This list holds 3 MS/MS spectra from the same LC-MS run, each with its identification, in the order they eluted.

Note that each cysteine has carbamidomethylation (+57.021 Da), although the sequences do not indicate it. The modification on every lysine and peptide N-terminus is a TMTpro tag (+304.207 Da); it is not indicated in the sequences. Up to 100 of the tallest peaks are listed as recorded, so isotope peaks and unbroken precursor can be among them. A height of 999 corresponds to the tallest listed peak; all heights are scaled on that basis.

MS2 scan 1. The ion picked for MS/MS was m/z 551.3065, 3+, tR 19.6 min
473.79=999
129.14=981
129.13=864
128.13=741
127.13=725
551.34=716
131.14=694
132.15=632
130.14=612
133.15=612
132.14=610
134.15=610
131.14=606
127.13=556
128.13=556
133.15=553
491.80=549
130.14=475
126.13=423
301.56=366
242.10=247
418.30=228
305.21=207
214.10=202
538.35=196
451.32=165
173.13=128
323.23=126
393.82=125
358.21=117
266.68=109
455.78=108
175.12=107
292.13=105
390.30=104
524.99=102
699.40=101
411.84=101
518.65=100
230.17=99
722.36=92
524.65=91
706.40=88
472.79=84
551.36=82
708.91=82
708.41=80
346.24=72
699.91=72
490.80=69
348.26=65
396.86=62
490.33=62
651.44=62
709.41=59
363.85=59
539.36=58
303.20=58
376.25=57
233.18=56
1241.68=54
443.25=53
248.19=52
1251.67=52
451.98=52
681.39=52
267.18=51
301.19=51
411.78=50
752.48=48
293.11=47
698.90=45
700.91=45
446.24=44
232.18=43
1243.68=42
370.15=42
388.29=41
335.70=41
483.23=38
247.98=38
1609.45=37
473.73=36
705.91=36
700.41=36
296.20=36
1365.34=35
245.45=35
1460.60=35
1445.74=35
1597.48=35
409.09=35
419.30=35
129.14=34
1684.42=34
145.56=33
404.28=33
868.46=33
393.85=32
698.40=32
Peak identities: 451.32 -> y1 +K, 538.35 -> y2 +S, 651.44 -> y3 +L, 752.48 -> y4 +T, 376.25 -> b1 +A, 266.68 -> b2 2+ +R, 301.19 -> b3-H3PO4 2+, 358.21 -> b4-H3PO4 2+, 348.26 -> a1, 518.65 -> parent-H3PO4 3+, 305.21 -> cleaved tag, 126.13 -> reporter ion, 127.13 -> reporter ion, 127.13 -> reporter ion, 128.13 -> reporter ion, 128.13 -> reporter ion, 129.13 -> reporter ion, 129.14 -> reporter ion, 129.14 -> reporter ion, 130.14 -> reporter ion, 130.14 -> reporter ion, 131.14 -> reporter ion, 131.14 -> reporter ion, 132.14 -> reporter ion, 132.15 -> reporter ion, 133.15 -> reporter ion, 133.15 -> reporter ion, 134.15 -> reporter ion, 267.18 -> b2 2+ isotope, 539.36 -> y2 isotope
Rank 1: ARS(+79.97)NSTLSK
Reliability: 0.90
Competing matches: none
Calculated mass: 1650.8951 Da | Error: +1.5 ppm | Source protein: Potassium voltage-gated channel subfamily A member 3 (Kcna3, P16390)

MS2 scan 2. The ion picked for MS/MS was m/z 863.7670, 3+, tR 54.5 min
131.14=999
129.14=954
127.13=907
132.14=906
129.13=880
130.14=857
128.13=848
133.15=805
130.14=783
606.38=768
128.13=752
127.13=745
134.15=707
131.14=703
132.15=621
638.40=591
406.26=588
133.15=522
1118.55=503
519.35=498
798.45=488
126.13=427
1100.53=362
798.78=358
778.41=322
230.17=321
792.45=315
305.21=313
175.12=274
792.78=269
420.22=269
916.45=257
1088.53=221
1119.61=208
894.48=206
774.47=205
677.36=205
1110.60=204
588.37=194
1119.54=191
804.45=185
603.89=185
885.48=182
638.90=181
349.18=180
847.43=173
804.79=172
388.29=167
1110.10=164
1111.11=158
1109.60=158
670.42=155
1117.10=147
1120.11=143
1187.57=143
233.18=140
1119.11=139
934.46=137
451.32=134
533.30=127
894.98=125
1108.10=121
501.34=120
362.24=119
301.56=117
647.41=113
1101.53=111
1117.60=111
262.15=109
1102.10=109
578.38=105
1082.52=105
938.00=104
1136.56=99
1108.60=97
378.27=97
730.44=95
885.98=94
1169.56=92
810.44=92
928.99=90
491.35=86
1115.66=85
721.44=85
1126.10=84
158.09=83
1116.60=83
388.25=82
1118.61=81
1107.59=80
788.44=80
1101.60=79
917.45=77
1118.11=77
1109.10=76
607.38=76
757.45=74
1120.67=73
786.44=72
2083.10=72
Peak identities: 175.12 -> y1 +R, 262.15 -> y2 +S, 349.18 -> y3 +S, 420.22 -> y4 +A, 533.30 -> y5 +I, 677.36 -> y7 +GS, 778.41 -> y8 +T, 406.26 -> b1 +T, 519.35 -> b2 +L, 606.38 -> b3 +S, 774.47 -> b5 +PA, 603.89 -> b6 2+ +K, 158.09 -> y1-NH3, 847.43 -> y9-H3PO4, 934.46 -> y10-H3PO4, 1118.55 -> y12-H3PO4, 501.34 -> b2-H2O, 588.37 -> b3-H2O, 638.40 -> b7-H3PO4 2+, 730.44 -> b9-H3PO4 2+, 378.27 -> a1, 491.35 -> a2, 578.38 -> a3, 305.21 -> cleaved tag, 126.13 -> reporter ion, 127.13 -> reporter ion, 127.13 -> reporter ion, 128.13 -> reporter ion, 128.13 -> reporter ion, 129.13 -> reporter ion, 129.14 -> reporter ion, 130.14 -> reporter ion, 130.14 -> reporter ion, 131.14 -> reporter ion, 131.14 -> reporter ion, 132.14 -> reporter ion, 132.15 -> reporter ion, 133.15 -> reporter ion, 133.15 -> reporter ion, 134.15 -> reporter ion, 607.38 -> b3 isotope, 638.90 -> b7-H3PO4 2+ isotope, 1119.54 -> y12-H3PO4 isotope
Rank 1: TLSPAKS(+79.97)PSSS(+79.97)TGSIASSR
Reliability: 0.85
Competing matches: TLSPAKS(+79.97)PSSST(+79.97)GSIASSR (prob. 0.05); TLSPAKS(+79.97)PSS(+79.97)STGSIASSR (prob. 0.05)
Calculated mass: 2588.2745 Da | Error: +1.8 ppm | Source protein: Disintegrin and metalloproteinase domain-containing protein 22 (Adam22, Q9R1V6)

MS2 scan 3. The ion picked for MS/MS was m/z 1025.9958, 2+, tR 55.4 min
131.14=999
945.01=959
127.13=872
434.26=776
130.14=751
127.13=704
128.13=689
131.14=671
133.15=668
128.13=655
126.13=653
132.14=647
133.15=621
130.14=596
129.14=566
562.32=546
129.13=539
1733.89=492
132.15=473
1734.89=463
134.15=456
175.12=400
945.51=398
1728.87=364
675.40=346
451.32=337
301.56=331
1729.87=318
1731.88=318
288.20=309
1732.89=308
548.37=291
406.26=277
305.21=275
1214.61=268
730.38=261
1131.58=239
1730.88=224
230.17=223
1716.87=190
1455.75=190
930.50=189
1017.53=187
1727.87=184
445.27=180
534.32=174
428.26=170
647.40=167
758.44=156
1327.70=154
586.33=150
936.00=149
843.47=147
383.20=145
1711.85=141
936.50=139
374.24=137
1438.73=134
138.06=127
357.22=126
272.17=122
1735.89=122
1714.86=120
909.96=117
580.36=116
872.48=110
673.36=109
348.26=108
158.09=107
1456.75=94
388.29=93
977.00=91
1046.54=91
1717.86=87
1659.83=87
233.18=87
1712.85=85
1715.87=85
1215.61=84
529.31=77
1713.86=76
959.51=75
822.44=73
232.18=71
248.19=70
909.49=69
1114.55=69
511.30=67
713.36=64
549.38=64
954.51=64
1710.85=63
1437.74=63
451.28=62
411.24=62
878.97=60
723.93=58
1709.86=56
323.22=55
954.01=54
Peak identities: 175.12 -> y1 +R, 288.20 -> y2 +L, 434.26 -> b1 +E, 562.32 -> b2 +Q, 675.40 -> b3 +L, 822.44 -> b4 +M(+15.99), 158.09 -> y1-NH3, 357.22 -> y3-H3PO4, 428.26 -> y4-H3PO4, 529.31 -> y5-H3PO4, 586.33 -> y6-H3PO4, 673.36 -> y7-H3PO4, 730.38 -> y8-H3PO4, 843.47 -> y9-H3PO4, 930.50 -> y10-H3PO4, 1017.53 -> y11-H3PO4, 1131.58 -> y12-H3PO4, 758.44 -> b4-CH4SO, 872.48 -> b5-CH4SO, 959.51 -> b6-CH4SO, 1046.54 -> b7-CH4SO, 406.26 -> a1, 534.32 -> a2, 647.40 -> a3, 977.00 -> parent-H3PO4 2+, 305.21 -> cleaved tag, 126.13 -> reporter ion, 127.13 -> reporter ion, 127.13 -> reporter ion, 128.13 -> reporter ion, 128.13 -> reporter ion, 129.13 -> reporter ion, 129.14 -> reporter ion, 130.14 -> reporter ion, 130.14 -> reporter ion, 131.14 -> reporter ion, 131.14 -> reporter ion, 132.14 -> reporter ion, 132.15 -> reporter ion, 133.15 -> reporter ion, 133.15 -> reporter ion, 134.15 -> reporter ion
Rank 1: EQLM(+15.99)NSSLGSGTAS(+79.97)LR
Reliability: 0.99
Competing matches: none
Calculated mass: 2049.9727 Da | Error: +2.1 ppm | Source protein: Disks large homolog 4 (Dlg4, Q62108)

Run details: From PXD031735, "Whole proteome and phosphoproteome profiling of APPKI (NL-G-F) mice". organism=Mus musculus. Experimental condition: material: brain. Digestion was done with trypsin. These are HCD spectra acquired on Q Exactive HF.